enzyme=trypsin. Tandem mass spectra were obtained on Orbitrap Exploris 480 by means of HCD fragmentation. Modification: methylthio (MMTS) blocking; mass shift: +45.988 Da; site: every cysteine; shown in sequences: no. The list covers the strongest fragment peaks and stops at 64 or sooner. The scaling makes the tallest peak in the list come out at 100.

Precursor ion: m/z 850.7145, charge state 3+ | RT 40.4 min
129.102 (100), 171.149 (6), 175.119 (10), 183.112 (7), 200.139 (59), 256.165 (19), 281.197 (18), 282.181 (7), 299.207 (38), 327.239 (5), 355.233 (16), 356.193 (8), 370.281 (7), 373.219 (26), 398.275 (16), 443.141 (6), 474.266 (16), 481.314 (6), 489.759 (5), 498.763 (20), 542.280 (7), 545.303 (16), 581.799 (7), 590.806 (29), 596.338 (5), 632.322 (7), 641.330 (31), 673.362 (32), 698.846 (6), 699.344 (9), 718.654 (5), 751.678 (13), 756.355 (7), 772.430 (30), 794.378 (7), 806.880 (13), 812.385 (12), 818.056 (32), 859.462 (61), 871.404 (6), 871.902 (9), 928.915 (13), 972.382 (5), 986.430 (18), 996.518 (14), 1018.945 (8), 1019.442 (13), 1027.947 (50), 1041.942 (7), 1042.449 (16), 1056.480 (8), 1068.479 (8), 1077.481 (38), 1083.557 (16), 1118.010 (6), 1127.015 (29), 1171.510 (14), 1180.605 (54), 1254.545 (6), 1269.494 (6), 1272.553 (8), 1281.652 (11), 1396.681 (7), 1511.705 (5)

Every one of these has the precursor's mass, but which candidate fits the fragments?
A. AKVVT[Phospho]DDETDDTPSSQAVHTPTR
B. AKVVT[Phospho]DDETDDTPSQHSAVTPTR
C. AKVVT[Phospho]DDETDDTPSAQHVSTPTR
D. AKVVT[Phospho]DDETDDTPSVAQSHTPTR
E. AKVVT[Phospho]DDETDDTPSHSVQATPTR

E
Totals of matched b and y ions: 23 for A, 23 for B, 23 for C, 23 for D and 27 for E.

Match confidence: 0.98
Assignments: [(175.119, "y1"), (373.219, "y3"), (474.266, "y4"), (545.303, "y5"), (673.362, "y6"), (772.430, "y7"), (859.462, "y8"), (996.518, "y9"), (498.763, "y9^2+"), (1083.557, "y10"), (542.280, "y10^2+"), (1180.605, "y11"), (590.806, "y11^2+"), (1281.652, "y12"), (641.330, "y12^2+"), (1396.681, "y13"), (698.846, "y13^2+"), (1511.705, "y14"), (756.355, "y14^2+"), (806.880, "y15^2+"), (871.404, "y16^2+"), (928.915, "y17^2+"), (986.430, "y18^2+"), (200.139, "b2"), (299.207, "b3"), (398.275, "b4"), (1269.494, "b11"), (356.193, "y3-NH3"), (489.759, "y9-H2O^2+"), (581.799, "y11-H2O^2+"), (632.322, "y12-H2O^2+"), (1027.947, "y19-H3PO4^2+"), (1077.481, "y20-H3PO4^2+"), (1127.015, "y21-H3PO4^2+"), (183.112, "b2-NH3"), (281.197, "b3-H2O"), (282.181, "b3-NH3"), (481.314, "b5-H3PO4"), (596.338, "b6-H3PO4"), (1056.480, "b10-H3PO4"), (1171.510, "b11-H3PO4"), (1272.553, "b12-H3PO4"), (370.281, "a4"), (818.056, "precursor-H3PO4^3+"), (327.239, "int. KVV"), (699.344, "y13^2+ isotope"), (871.902, "y16^2+ isotope")]